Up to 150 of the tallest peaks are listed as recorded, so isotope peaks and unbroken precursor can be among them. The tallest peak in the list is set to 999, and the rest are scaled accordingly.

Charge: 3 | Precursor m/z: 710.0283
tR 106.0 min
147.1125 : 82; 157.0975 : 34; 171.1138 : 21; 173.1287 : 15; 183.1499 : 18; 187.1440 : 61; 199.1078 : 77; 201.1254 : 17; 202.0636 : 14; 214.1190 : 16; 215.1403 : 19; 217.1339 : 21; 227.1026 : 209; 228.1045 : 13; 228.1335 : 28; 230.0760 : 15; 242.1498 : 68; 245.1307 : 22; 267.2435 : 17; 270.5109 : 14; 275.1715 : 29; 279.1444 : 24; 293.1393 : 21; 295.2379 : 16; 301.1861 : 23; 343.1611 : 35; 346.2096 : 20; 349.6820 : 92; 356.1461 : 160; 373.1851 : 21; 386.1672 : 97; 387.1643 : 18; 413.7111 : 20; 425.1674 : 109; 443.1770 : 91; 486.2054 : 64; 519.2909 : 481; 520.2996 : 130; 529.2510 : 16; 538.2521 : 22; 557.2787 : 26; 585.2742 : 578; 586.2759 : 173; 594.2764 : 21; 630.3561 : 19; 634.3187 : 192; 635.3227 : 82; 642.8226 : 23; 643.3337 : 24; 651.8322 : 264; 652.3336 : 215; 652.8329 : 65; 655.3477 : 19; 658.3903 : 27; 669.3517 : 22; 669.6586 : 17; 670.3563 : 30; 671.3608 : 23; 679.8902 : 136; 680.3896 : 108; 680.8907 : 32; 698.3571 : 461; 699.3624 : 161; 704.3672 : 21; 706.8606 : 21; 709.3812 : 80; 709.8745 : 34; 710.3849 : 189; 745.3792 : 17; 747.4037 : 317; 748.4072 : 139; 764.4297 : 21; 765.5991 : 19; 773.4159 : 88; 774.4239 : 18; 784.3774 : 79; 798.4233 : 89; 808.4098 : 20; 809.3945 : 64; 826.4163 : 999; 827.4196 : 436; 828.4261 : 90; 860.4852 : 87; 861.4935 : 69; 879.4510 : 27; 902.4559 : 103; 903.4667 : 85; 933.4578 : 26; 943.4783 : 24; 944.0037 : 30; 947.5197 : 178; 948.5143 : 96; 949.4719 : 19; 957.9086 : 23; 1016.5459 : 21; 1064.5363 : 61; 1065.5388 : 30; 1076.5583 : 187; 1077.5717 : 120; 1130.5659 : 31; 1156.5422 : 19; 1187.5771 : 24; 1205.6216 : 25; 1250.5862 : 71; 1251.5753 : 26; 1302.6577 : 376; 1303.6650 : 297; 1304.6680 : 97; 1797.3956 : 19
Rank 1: (+43.01)-DRGNVLQPEESLLDPFGAK (confidence 99%)
Molecular formula: C92H146N26O32
Calculated monoisotopic mass: 2127.0596 Da
Error: +1.6 ppm
Share of listed intensity explained: 74%
Source protein: BMP-2-inducible protein kinase (BMP2K, Q9NSY1)
Location: 1054-1072
Taxon: Homo sapiens
Residues the ladder does not order: D1-N4, P8-E9, P15-F16, G17-A18
Ion assignments:
  147.1125 y1
  199.1078 internal PE-28
  201.1254 y2-17
  214.1190 internal NV
  227.1026 internal PE
  228.1045 internal PE isotope
  242.1498 internal LQ
  275.1715 y3
  293.1393 b5^2+
  349.6820 b6^2+
  356.1461 internal PEE
  373.1851 internal PFGA
  413.7111 b7^2+
  443.1770 internal PEES
  486.2054 b4
  519.2909 y5
  557.2787 a5
  585.2742 b5
  586.2759 b5 isotope
  634.3187 y6
  635.3227 y6 isotope
  642.8226 y12-18^2+
  651.8322 y12^2+
  652.3336 y12^2+ isotope
  652.8329 y12^2+ 2nd isotope
  698.3571 b6
  699.3624 b6 isotope
  706.8606 y13-18^2+
  747.4037 y7
  748.4072 y7 isotope
  798.4233 a7
  808.4098 b7-18
  809.3945 b7-17
  826.4163 b7
  827.4196 b7 isotope
  828.4261 b7 2nd isotope
  860.4852 y8
  861.4935 y8 isotope
  947.5197 y9
  1064.5363 parent^2+
  1076.5583 y10
  1250.5862 b11-18
  1302.6577 y12
  1303.6650 y12 isotope
  1304.6680 y12 2nd isotope

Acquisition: organism=Homo sapiens. Sample details: strain: U2OS; treatment: hydroxyurea; time: 2 h; extract: His10-SUMO-2 conjugate purification (denaturing). The peptides result from digestion with trypsin. Note that fragmentation was by HCD.